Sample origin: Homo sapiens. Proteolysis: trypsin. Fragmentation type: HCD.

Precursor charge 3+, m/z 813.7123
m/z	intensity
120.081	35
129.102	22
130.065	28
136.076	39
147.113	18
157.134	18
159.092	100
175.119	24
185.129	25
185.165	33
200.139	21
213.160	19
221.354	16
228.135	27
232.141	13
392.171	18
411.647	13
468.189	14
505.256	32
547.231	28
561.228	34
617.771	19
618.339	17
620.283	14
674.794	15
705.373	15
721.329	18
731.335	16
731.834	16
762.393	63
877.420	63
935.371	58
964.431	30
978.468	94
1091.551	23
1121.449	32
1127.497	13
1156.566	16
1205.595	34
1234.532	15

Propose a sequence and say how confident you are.
C(cam)DM(ox)RENLWLNLTDGSILC(cam)GR
ID confidence: confident
Alternatives: none close

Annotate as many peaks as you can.
- 159.092: immonium W
- 175.119: y1
- 200.139: internal NL-CO
- 228.135: internal NL
- 232.141: y2
- 392.171: y3
- 411.647: b6++
- 468.189: b7++
- 505.256: y4
- 547.231: internal M(ox)REN
- 561.228: b8++
- 617.771: b9++
- 618.339: y5
- 674.794: b10++
- 705.373: y6
- 731.335: b11++
- 731.834: b11++ iso1
- 762.393: y7
- 877.420: y8
- 935.371: b7
- 978.468: y9
- 1091.551: y10
- 1121.449: b8
- 1205.595: y11
- 1234.532: b9

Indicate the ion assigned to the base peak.
m/z 159.092 represents immonium W, namely the immonium ion of tryptophan.